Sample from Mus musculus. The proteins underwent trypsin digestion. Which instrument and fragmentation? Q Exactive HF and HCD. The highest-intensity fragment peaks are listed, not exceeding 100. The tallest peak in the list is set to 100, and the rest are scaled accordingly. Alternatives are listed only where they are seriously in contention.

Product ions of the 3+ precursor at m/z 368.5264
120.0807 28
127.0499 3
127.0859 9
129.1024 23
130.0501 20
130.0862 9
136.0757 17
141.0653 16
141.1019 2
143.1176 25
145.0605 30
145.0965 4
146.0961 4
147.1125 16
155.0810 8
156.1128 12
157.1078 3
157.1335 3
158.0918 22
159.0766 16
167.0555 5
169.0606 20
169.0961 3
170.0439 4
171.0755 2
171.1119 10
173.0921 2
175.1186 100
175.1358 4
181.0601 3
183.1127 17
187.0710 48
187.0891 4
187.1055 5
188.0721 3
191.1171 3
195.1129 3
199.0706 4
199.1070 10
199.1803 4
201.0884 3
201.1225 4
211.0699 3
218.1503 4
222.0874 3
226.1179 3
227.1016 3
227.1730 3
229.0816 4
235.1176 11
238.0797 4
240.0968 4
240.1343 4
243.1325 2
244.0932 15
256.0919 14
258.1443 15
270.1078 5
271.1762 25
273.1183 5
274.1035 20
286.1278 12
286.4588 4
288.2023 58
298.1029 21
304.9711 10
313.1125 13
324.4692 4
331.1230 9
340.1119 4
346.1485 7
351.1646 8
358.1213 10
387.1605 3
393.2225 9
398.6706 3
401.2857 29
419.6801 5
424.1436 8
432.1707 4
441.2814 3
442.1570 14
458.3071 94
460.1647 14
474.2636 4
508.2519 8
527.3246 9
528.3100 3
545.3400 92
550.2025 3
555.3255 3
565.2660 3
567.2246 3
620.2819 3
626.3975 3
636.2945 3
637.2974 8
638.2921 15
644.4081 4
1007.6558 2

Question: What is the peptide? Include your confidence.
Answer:
1. SGEGEVSGLLR (prob. 99%)

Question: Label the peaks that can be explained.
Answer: 175.1186 = y1; 458.3071 = y4; 545.3400 = y5; 288.2023 = y2; 187.0710 = internal-GE; 145.0605 = b2; 401.2857 = y3; 271.1762 = y2-NH3; 143.1176 = internal-GL-CO; 158.0918 = y1-NH3; 169.0606 = internal-GE-H2O; 274.1035 = b3; 159.0766 = internal-GE-CO; 244.0932 = internal-GEG; 258.1443 = internal-SGL; 442.1570 = b5-H2O; 256.0919 = b3-H2O; 460.1647 = b5; 313.1125 = b4-H2O; 171.1119 = internal-GL; 527.3246 = y5-H2O; 331.1230 = b4; 187.1055 = internal-VS; 199.1803 = internal-LL-CO; 432.1707 = a5; 644.4081 = y6; 240.1343 = internal-SGL-H2O; 441.2814 = y4-NH3; 188.0721 = internal-GE+i; 127.0499 = b2-H2O; 157.1078 = y1-H2O; 528.3100 = y5-NH3; 626.3975 = y6-H2O; 227.1730 = internal-LL; 169.0961 = internal-VS-H2O

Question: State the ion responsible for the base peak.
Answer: At m/z 175.1186 the ion is y1, which denotes the last residue (R), charge 1+.

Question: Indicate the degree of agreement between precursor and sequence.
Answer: Compared with the calculated m/z (368.5279), the error amounts to -4.1 ppm.

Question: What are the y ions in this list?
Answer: y1, y2, y3, y4, y5 and y6.